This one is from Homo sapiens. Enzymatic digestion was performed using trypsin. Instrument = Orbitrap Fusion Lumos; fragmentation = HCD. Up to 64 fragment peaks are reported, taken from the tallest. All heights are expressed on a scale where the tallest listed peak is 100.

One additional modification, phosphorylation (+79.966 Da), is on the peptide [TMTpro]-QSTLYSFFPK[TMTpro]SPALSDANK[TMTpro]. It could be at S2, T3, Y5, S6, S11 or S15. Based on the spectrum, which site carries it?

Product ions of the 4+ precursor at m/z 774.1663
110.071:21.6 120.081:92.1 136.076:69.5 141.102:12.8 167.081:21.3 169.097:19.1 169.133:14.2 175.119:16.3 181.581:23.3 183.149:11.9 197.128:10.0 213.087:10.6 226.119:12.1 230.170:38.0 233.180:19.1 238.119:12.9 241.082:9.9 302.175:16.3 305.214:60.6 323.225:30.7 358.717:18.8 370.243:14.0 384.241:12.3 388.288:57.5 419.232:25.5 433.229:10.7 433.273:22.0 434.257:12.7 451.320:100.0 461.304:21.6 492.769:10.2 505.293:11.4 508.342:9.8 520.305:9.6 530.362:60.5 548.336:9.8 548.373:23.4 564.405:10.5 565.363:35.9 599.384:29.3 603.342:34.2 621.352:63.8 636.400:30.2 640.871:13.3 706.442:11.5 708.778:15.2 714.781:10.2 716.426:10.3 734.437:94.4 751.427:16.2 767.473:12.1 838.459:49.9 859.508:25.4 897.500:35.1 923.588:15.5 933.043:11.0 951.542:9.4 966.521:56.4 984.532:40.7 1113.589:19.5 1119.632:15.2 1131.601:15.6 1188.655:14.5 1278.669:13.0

S11, not S15, is consistent with y5 at 838.459, y6 at 951.542 and y8 at 1119.632. Putting the modification on S11 matches b6 at 984.532 and b7 at 1131.601; putting it on S6 does not. b5 at 897.500, b6 at 984.532 and b7 at 1131.601: consistent with S11, not with Y5. Assigned site S11: [TMTpro]-QSTLYSFFPK[TMTpro]S[Phospho]PALSDANK[TMTpro].

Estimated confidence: very high, 99%
Fragment ions: [(120.081, "imm(F)"), (136.076, "imm(Y)"), (141.102, "internal-PA-CO"), (169.097, "internal-PA"), (305.214, "cleaved tag"), (433.273, "b1"), (451.320, "y1"), (520.305, "b2"), (530.362, "internal-PK[TMTpro]"), (548.336, "y2-NH3"), (565.363, "y2"), (603.342, "b3-H2O"), (621.352, "b3"), (636.400, "y3"), (706.442, "a4"), (716.426, "b4-H2O"), (734.437, "b4"), (751.427, "y4"), (838.459, "y5"), (859.508, "y11-H3PO4++"), (897.500, "b5"), (933.043, "y12-H3PO4++"), (951.542, "y6"), (966.521, "b6-H2O"), (984.532, "b6"), (1113.589, "b7-H2O"), (1119.632, "y8"), (1131.601, "b7"), (1188.655, "y9-H3PO4"), (1278.669, "b8")]